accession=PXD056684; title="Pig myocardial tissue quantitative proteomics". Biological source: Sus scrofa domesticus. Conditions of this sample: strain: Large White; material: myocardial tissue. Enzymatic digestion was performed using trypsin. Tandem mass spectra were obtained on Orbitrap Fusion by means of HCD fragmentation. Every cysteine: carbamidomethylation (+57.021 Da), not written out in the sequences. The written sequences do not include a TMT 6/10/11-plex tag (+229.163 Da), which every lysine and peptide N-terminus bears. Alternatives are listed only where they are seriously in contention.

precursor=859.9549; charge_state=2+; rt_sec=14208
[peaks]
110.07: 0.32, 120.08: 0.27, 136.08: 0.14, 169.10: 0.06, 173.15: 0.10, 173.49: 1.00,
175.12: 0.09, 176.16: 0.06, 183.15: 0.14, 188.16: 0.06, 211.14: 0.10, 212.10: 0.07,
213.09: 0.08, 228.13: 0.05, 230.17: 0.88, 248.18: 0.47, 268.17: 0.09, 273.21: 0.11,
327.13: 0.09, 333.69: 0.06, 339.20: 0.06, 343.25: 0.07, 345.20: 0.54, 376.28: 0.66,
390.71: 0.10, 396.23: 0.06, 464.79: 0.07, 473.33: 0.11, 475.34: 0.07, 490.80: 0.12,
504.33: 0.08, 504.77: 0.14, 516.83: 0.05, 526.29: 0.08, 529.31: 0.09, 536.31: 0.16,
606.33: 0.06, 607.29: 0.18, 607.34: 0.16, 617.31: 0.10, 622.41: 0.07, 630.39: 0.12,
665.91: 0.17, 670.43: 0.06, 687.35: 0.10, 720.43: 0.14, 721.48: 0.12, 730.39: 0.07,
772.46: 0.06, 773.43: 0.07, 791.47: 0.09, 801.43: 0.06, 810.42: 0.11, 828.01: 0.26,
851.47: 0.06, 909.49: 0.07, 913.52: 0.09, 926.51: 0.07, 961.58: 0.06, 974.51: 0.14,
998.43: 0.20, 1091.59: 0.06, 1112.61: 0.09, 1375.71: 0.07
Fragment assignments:
imm F 120.08
tag ion 230.17
b1+ 345.20
y1+ 376.28
y2+ 475.34
b3+ 607.29
y3+ 622.41
y4+ 721.48
b6+ 998.43
y7+ 1112.61
Potential peptides:
* N(+0.98)FDFEDVFVK: 99%
Modifications: deamidation on N1
Formula: C76[13C]8H121N13[15N]2O23
Monoisotopic mass: 1717.8969 Da
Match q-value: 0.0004
Stretches of unproven order: F2-D3, F4-D6